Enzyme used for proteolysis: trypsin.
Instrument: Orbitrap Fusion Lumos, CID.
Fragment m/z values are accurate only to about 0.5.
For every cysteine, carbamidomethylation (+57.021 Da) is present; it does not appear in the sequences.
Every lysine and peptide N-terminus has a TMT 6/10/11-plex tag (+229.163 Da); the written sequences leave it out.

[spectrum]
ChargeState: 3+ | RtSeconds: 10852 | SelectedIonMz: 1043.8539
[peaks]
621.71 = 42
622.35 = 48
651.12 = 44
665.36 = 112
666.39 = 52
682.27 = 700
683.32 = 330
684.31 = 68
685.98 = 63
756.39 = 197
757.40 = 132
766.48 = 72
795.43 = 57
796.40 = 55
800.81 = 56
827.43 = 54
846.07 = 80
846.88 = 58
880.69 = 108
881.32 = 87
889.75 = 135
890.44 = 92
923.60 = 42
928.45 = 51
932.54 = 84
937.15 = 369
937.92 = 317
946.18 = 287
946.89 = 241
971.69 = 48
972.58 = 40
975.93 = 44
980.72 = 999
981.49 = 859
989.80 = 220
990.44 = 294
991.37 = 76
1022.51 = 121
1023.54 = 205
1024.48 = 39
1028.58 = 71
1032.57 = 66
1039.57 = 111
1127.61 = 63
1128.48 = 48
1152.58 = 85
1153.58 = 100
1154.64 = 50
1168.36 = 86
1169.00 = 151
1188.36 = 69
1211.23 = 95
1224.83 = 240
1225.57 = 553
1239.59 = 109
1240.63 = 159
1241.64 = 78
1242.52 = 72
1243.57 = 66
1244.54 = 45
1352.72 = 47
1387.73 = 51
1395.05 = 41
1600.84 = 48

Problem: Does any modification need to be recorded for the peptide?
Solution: The answer is no.

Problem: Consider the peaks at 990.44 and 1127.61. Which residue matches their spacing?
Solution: The residue matching the gap of 137.17 is histidine (H), residue mass 137.06.

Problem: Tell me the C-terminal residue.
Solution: Arginine, R.

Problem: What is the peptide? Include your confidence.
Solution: QGLLDAYHDGACCSLSIPFIPQNPAR, probability 99%

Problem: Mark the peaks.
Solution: 621.71 -> b_9++ | 682.27 -> y_6+ | 683.32 -> y_6+ 13C | 756.39 -> b_5+ | 795.43 -> y_7+ | 827.43 -> b_6+ | 880.69 -> y_15++ or b_14-H2O++ | 889.75 -> b_14++ | 937.15 -> b_15-H2O++ | 946.18 -> b_15++ | 980.72 -> b_16-H2O++ or b_16-NH3++ | 989.80 -> b_16++ | 990.44 -> b_7+ | 991.37 -> b_7+ 13C | 1022.51 -> y_9-NH3+ | 1039.57 -> y_9+ | 1127.61 -> b_8+ | 1128.48 -> b_8+ 13C | 1152.58 -> y_10+ | 1168.36 -> b_19++ | 1224.83 -> b_20++ | 1225.57 -> b_9-NH3+ | 1239.59 -> y_11+ | 1352.72 -> y_12+

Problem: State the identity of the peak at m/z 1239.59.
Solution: m/z 1239.59 corresponds to y_11+, i.e. the last 11 residues (SIPFIPQNPAR), charge 1+.

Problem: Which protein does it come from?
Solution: Nuclear RNA export factor 1 (NXF1, Q9UBU9), residues 404 to 429.

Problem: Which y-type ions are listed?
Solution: y6, y7, y9, y10, y11 and y12.